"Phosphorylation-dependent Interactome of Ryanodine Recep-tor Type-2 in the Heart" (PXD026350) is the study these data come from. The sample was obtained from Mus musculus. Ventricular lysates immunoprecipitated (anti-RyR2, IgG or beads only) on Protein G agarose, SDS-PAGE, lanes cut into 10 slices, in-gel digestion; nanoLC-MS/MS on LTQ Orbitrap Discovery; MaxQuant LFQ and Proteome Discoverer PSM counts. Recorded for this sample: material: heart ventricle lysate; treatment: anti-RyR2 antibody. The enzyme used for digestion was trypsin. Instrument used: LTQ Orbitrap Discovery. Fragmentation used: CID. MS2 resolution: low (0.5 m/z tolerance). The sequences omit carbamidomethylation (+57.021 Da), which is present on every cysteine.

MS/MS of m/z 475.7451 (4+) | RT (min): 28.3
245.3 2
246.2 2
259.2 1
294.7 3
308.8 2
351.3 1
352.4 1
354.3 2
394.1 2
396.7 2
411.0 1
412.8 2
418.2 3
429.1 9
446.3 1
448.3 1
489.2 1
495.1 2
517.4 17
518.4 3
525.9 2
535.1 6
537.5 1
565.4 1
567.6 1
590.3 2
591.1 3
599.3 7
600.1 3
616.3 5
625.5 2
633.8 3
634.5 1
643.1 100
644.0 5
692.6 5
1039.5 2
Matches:
- KAAM(ox)VVSEEDHLKAEAR, confident
Molecular formula: C79H134N24O28S; Mass error: -0.4 ppm; Intensity explained: 73%; Measured neutral mass: 1898.951 Da
Assigned peaks:
418.2  b(4)
429.1  y(11)^3+ or y(4)-17
517.4  b(5)
518.4  b(5) 13C
535.1  y(9)^2+
616.3  b(6)
633.8  y(11)-18^2+
643.1  y(11)^2+
692.6  y(12)^2+